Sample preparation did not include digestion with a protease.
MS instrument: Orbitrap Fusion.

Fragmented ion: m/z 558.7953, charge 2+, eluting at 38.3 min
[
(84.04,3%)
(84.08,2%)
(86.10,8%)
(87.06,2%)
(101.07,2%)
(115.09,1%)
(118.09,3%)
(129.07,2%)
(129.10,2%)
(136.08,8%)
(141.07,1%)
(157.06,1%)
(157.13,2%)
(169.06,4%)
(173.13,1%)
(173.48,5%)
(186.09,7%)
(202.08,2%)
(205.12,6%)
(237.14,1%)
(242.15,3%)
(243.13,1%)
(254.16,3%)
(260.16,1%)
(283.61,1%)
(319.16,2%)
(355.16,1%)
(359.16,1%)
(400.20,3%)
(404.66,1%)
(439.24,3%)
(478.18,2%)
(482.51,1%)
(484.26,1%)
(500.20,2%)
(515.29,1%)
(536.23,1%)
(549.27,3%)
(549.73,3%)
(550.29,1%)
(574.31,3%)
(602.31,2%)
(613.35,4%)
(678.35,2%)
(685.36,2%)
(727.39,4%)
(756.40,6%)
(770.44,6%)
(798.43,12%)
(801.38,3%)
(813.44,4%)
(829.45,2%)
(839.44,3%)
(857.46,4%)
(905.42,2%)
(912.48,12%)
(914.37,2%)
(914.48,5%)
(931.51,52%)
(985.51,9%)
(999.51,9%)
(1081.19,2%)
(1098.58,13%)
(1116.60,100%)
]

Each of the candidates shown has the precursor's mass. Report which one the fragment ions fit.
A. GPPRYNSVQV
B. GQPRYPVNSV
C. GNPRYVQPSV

GQPRYPVNSV, labeled B.

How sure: 99%
Annotation:
118.09	y1
205.12	y2
319.16	y3
515.29	y5
678.35	y6
931.51	y8
186.09	b2
439.24	b4
602.31	b5
798.43	b7
912.48	b8
999.51	b9
914.48	y8-NH3
169.06	b2-NH3
574.31	a5
770.44	a7
613.35	int. PRYPV
727.39	int. PRYPVN
84.04	Q-NH3 immonium
87.06	N immonium
101.07	Q immonium
136.08	Y immonium
Probable second peptide in the scan: ALDRQTATQL, 2+, precursor 558.81. Ions: y2 260.16, b6 685.36, b7 756.40, b8 857.46, b9 985.51